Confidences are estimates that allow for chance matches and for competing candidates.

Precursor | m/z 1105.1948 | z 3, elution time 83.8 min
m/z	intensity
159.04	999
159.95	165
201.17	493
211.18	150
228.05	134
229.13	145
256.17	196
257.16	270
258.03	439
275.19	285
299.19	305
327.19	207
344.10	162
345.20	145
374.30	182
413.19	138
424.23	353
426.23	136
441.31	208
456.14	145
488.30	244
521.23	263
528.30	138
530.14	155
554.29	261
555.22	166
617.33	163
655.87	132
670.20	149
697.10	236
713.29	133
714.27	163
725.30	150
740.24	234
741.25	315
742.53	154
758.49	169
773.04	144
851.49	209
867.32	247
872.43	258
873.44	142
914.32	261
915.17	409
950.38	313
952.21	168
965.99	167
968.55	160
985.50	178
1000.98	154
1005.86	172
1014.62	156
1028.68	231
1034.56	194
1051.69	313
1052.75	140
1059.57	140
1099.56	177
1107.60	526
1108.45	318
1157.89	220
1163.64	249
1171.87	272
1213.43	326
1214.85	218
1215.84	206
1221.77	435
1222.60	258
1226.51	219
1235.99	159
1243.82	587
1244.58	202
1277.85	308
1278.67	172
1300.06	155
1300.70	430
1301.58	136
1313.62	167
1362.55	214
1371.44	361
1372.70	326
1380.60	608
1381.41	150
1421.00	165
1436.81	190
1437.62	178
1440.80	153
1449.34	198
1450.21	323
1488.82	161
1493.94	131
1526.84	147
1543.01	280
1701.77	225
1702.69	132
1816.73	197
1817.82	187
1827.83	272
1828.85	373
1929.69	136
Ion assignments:
| m/z | ion |
|---|---|
| 488.30 | y4 |
| 617.33 | y5 +E |
| 867.32 | y7 +HL |
| 968.55 | y8 +T |
| 1099.56 | y9 +M |
| 965.99 | y17++ |
| 1051.69 | y19++ +TA |
| 1243.82 | y23++ |
| 1300.70 | y24++ +I |
| 1380.60 | y25++ +C[+57.0215] |
| 256.17 | b3 +AAL |
| 327.19 | b4 +A |
| 441.31 | b5 +N |
| 554.29 | b6 +L |
| 714.27 | b7 +C[+57.0215] |
| 1449.34 | b28++ |
| 713.29 | y6-NH3 |
| 424.23 | b5-NH3 |
| 228.05 | a3 |
Peptide call: AALANLC[+57.0215]IGDVITAIDGENTSN[+0.9840]MTHLEAQNR (about even, 55%); alternatively AALANLC[+57.0215]IGDVITAIDGENTSNMTHLEAQNR at M+1 (less likely, 15%); alternatively AALANLC[+57.0215]IGDVITAIDGEN[+0.9840]TSNMTHLEAQNR (less likely, 10%); alternatively another sequence or form (less likely, 20%)
Measured neutral mass: 3312.563 Da

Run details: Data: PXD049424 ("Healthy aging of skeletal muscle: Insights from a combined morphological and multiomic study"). Source organism: Homo sapiens. Sample details: material: skeletal muscle biopsy; clinical group: healthy (no neuromuscular disorder); extract: whole tissue protein lysate, tryptic digest. The digestion used trypsin. Mass spectrometer Orbitrap Fusion Lumos, fragmentation HCD. Fragment masses are of low resolution, good to about 0.5 m/z.